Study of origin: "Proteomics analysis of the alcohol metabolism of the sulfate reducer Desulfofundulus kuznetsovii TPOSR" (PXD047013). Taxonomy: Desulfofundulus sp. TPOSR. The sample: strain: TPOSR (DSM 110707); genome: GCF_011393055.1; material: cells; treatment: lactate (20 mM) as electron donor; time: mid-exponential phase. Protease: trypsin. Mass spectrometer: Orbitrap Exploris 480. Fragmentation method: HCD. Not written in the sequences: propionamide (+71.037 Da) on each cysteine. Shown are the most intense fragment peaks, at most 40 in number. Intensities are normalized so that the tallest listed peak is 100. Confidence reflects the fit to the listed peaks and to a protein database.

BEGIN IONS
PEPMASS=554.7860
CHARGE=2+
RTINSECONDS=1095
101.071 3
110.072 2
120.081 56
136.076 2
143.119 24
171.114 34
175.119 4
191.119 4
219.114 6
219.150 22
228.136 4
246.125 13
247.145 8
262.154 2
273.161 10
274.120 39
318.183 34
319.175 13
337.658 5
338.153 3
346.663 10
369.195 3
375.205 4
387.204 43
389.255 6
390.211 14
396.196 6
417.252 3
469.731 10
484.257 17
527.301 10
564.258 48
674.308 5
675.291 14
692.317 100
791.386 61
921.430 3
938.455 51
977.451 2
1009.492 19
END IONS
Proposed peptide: VAFVQCAGSR
Reliability: very high
Modifications: only the fixed ones
Intensity explained: 87%
Backbone bonds with an ion: 9 of 9
What each peak is: 101.07 [immonium Q], 120.08 [immonium F], 143.12 [a_2], 171.11 [b_2], 175.12 [y_1], 191.12 [int. AF-CO], 219.11 [int. AF], 219.15 [int. FV-CO], 228.14 [int. VQ], 247.15 [int. FV], 262.15 [y_2], 274.12 [y_5-NH3(2+)], 318.18 [b_3], 319.18 [y_3], 337.66 [y_6-H2O(2+)], 338.15 [y_6-NH3(2+)], 346.66 [y_6(2+)], 375.21 [int. FVQ], 389.26 [a_4], 390.21 [y_4], 396.20 [y_7(2+)], 417.25 [b_4], 469.73 [y_8(2+)], 527.30 [b_5-H2O], 564.26 [y_5], 674.31 [y_6-H2O], 675.29 [y_6-NH3], 692.32 [y_6], 791.39 [y_7], 921.43 [y_8-NH3], 938.46 [y_8], 1009.49 [y_9]